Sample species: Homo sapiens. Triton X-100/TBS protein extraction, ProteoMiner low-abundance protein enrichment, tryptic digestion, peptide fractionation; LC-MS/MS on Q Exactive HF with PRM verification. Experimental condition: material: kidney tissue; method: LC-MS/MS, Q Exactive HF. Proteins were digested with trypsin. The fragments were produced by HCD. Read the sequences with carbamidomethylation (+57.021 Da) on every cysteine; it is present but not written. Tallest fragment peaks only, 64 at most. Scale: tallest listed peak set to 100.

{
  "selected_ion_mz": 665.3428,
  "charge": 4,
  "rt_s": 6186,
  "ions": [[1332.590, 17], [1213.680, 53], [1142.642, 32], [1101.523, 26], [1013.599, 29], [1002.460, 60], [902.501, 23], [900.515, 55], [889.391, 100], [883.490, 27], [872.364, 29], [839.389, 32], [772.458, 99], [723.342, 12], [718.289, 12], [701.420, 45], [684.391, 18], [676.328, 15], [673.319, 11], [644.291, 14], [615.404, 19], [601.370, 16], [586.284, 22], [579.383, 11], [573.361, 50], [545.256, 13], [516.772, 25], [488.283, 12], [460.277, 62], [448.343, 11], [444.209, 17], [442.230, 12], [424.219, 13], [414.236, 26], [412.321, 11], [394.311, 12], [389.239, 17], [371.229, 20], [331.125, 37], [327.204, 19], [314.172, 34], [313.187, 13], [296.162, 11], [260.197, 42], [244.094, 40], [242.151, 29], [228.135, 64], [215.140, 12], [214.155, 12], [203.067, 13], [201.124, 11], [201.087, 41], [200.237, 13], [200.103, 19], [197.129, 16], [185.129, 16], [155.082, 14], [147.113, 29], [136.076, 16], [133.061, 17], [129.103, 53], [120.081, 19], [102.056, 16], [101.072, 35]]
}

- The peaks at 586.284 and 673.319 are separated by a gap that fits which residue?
  A residue mass of 87.032, that of serine (S), matches the observed gap of 87.035.

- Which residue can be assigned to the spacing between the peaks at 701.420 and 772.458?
  The two peaks differ by 71.038; this matches alanine (A), residue mass 71.037.

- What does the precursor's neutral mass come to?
  2657.342 Da, found by subtracting 1.00728 from the m/z and multiplying the difference by 4.

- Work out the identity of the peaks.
  147.113,y1 +K
260.197,y2 +L
389.239,y3 +E
460.277,y4 +A
573.361,y5 +I
701.420,y6 +Q
772.458,y7 +A
900.515,y8 +Q
1013.599,y9 +L
1142.642,y10 +E
1213.680,y11 +A
414.236,b3 +(+43.01)-KLE
586.284,b5 +GD
673.319,b6 +S
889.391,b8 +TD
545.256,b10++ +LS
1332.590,b12 +DQ
723.342,b13++ +I
129.103,y1-H2O
371.229,y3-H2O
684.391,y6-NH3
883.490,y8-NH3
872.364,b8-NH3
185.129,internal IA
200.103,internal QA
201.087,internal AE
201.124,internal LS
203.067,internal DS
214.155,internal QI-CO
242.151,internal QI
244.094,internal DQ
296.162,internal IAE-H2O
313.187,internal QIA
314.172,internal IAE
331.125,internal SDQ
442.230,internal QIAE
444.209,internal LSDQ
101.072,immonium Q
102.056,immonium E

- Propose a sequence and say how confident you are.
  (+43.01)-KLEGDSTDLSDQIAELQAQIAELK, 0.99

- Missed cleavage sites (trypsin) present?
  The missed-cleavage count is 1, with no cut after K1.

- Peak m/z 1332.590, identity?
  The peak at m/z 1332.590 comes from b12, that is, the first 12 residues (KLEGDSTDLSDQ), charge 1+.